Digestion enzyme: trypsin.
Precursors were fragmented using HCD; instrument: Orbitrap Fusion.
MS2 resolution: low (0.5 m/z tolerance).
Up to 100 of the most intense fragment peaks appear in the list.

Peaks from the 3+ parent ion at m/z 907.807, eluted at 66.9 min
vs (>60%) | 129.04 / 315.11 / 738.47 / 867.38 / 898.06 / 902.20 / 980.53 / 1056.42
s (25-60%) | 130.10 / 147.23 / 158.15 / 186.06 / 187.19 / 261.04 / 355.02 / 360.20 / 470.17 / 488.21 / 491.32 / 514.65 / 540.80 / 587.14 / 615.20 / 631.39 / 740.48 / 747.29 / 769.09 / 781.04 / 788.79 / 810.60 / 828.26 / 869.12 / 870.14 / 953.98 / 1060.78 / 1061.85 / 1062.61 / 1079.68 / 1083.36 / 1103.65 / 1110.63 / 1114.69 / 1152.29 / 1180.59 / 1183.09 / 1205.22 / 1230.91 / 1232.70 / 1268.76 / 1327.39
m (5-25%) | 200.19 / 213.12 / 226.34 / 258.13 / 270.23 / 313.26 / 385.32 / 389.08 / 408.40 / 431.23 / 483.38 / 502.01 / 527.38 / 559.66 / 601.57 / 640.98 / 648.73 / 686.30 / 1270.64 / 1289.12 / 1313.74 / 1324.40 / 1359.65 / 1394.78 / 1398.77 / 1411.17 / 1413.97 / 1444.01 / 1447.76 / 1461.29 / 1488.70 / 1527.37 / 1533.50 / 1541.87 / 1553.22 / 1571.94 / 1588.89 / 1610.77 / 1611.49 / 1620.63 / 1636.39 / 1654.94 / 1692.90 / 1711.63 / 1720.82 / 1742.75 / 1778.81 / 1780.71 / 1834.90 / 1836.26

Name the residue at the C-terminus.
K, lysine.

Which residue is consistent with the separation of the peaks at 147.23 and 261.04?
That is a gap of 113.81, so it matches asparagine (N) (residue mass 114.04).

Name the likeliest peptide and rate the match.
  NAESNAEVKGLDVDSLVIEHIQVNK (high, 99%)

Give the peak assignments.
147.23 -> y1, 261.04 -> y2, 360.20 -> y3, 488.21 -> y4, 601.57 -> y5, 738.47 -> y6, 867.38 -> y7, 980.53 -> y8, 1079.68 -> y9, 1394.78 -> y12, 747.29 -> y13²⁺, 1778.81 -> y16, 953.98 -> y17²⁺, 1103.65 -> y20²⁺, 1268.76 -> y23²⁺, 186.06 -> b2, 315.11 -> b3, 587.14 -> b6, 408.40 -> b8²⁺, 615.20 -> b12²⁺, 1060.78 -> b20²⁺, 1230.91 -> b23²⁺, 129.04 -> y1-H2O, 470.17 -> y4-H2O, 158.15 -> a2, 902.20 -> parent-H2O³⁺

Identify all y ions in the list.
y1, y2, y3, y4, y5, y6, y7, y8, y9, y12, y13, y16, y17, y20 and y23.

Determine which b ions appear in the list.
b2, b3, b6, b8, b12, b20 and b23.

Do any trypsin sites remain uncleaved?
Cleavage did not occur after K9; the total is 1.